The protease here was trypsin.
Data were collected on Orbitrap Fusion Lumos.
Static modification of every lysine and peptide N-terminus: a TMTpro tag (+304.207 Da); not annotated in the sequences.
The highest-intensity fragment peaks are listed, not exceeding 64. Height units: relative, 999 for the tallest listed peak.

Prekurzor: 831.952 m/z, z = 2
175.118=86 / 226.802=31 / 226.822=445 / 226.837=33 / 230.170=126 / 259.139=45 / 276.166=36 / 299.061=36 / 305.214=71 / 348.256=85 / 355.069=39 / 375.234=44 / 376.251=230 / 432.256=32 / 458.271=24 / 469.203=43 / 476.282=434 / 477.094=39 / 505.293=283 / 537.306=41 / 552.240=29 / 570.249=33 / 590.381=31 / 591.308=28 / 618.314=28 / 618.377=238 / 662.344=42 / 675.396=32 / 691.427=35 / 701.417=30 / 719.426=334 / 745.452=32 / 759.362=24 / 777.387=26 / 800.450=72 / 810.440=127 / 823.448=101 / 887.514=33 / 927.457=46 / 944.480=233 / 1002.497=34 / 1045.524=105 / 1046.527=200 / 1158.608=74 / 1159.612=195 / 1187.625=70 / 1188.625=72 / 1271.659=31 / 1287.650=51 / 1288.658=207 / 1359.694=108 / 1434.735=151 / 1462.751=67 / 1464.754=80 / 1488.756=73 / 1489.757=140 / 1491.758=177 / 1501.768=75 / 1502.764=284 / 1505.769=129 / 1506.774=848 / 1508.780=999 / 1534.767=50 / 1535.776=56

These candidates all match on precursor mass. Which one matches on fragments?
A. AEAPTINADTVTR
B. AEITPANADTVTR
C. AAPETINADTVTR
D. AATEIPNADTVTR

Answer: B (AEITPANADTVTR).

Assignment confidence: 0.99
Assignments: 175.118 (y1), 259.139 (y2-NH3), 276.166 (y2), 305.214 (cleaved tag), 348.256 (a1), 375.234 (y3), 376.251 (b1), 458.271 (y4-H2O), 469.203 (int PANAD), 476.282 (y4), 505.293 (b2), 570.249 (int PANADT), 590.381 (a3), 591.308 (y5), 618.377 (b3), 662.344 (y6), 691.427 (a4), 701.417 (b4-H2O), 719.426 (b4), 759.362 (y7-NH3), 887.514 (b6), 927.457 (y9-NH3), 944.480 (y9), 1045.524 (y10), 1158.608 (y11), 1187.625 (b9), 1188.625 (b9 iso1), 1287.650 (y12), 1288.658 (b10)